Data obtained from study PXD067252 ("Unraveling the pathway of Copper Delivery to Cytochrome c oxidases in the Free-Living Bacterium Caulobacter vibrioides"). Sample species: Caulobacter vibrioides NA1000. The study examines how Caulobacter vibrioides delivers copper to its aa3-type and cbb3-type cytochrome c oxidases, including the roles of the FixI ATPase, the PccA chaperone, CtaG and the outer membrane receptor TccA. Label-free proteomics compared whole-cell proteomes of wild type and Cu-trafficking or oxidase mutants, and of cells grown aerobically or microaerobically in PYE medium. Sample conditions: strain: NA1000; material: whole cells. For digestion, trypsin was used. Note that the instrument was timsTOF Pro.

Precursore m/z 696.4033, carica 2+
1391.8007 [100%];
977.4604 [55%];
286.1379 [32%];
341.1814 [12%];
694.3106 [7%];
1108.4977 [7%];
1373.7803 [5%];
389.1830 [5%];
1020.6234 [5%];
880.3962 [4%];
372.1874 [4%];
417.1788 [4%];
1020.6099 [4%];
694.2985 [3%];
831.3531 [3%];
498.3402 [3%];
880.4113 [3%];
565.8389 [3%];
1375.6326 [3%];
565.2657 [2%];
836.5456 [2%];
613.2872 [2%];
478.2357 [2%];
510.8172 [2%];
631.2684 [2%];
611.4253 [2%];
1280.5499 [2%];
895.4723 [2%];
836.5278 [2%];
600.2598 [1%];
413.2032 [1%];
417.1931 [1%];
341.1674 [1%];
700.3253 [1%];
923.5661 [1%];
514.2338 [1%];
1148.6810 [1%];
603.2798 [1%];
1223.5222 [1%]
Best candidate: KDQPSGPALPIIR, 0.90
Modifications: none; Molecular formula: C62H106N18O18; Theoretical neutral mass: 1390.7932 Da; Intensity explained: 42%; Organism: Caulobacter vibrioides
Marked peaks: 498.3402: y4, 611.4253: y5, 836.5278: y8, 923.5661: y9, 1020.6234: y10, 510.8172: y10 2+, 1148.6810: y11, 372.1874: b3, 613.2872: b6, 565.8389: y11-H2O 2+, 1391.8007: precursor
Likely also present: LGDMPSVESMAEK, 2+, precursor 697.32. Ions: 286.1379: b3, 417.1788: b4, 478.2357: y4, 514.2338: b5, 565.2657: y5, 694.3106: y6, 880.4113: y8, 977.4604: y9, 1108.4977: y10, 1223.5222: y11, 1280.5499: y12